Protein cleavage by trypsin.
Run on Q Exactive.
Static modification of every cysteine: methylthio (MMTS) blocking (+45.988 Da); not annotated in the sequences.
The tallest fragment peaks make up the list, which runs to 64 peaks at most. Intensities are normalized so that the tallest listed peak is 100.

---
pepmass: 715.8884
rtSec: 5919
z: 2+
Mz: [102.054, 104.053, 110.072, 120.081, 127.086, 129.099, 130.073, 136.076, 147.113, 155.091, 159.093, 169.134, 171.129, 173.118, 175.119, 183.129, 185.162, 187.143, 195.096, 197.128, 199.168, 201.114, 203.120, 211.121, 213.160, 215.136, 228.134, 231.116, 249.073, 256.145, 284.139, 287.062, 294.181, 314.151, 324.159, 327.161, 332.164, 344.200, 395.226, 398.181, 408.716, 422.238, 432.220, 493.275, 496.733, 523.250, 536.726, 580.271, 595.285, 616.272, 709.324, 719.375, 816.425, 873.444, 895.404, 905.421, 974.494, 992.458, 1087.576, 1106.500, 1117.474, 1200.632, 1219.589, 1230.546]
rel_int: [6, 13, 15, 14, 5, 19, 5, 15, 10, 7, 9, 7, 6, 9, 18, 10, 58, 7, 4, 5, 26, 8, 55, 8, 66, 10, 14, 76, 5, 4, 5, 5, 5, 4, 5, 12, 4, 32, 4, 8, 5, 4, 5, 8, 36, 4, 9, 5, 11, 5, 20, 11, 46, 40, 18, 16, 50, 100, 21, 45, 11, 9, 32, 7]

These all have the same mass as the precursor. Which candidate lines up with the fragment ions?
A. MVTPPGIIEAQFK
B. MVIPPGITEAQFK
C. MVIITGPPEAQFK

C, that is, MVIITGPPEAQFK. How many b and y ions match? 6 for A, 7 for B and 12 for C.

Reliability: very high, 99%
Ion assignments: imm. E at 102.054 | imm. M at 104.053 | imm. F at 120.081 | y1 at 147.113 | a2 at 203.120 | b2 at 231.116 | y2 at 294.181 | b3 at 344.200 | y7++ at 408.716 | y3 at 422.238 | y4 at 493.275 | PPEAQ internal at 523.250 | y6 at 719.375 | y7 at 816.425 | y8 at 873.444 | y9 at 974.494 | y10 at 1087.576
Apparently also in the isolation window: IVINPWNYQER/2 at m/z 716.37, with y1 at 175.119 | b2 at 213.160 | y3 at 432.220 | y4 at 595.285 | y5 at 709.324 | y6 at 895.404 | y7 at 992.458 | y8 at 1106.500 | y9 at 1219.589